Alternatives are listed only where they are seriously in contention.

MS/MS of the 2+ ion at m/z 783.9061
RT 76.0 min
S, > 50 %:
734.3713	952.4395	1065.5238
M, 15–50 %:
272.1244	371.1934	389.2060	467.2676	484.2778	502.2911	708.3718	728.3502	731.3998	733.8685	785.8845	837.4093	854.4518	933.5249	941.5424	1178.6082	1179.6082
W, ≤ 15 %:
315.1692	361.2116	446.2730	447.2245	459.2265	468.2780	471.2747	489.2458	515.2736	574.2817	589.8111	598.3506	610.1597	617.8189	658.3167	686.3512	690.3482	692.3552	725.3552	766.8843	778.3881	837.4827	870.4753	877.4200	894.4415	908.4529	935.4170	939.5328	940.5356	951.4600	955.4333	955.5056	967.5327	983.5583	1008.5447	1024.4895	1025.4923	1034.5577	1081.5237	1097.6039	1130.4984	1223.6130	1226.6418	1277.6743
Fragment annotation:
- 446.2730: y4
- 708.3718: y6 +FD
- 837.4093: y7 +E
- 952.4395: y8 +D
- 1065.5238: y9 +L
- 1178.6082: y10 +I
- 589.8111: y10++
- 389.2060: b4
- 502.2911: b5 +I
- 690.3482: y6-H2O
- 935.4170: y8-NH3
- 371.1934: b4-H2O
- 484.2778: b5-H2O
- 361.2116: a4
- 1179.6082: y10 13C
Call: SSTIILDEFDSIAR (confidence 90%)
Formula: C68H111N17O25
Calculated monoisotopic mass: 1565.7937 Da
Precursor mass error: +2.5 ppm
Matched intensity: 42%
Measured neutral mass: 1565.798 Da
Residues the ladder does not order: S1-I4, F9-D10, S11-R14

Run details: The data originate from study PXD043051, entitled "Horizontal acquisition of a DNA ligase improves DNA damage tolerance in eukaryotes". Sample source (organism): Adineta vaga. The proteins underwent trypsin digestion. The measurements were made on timsTOF Pro.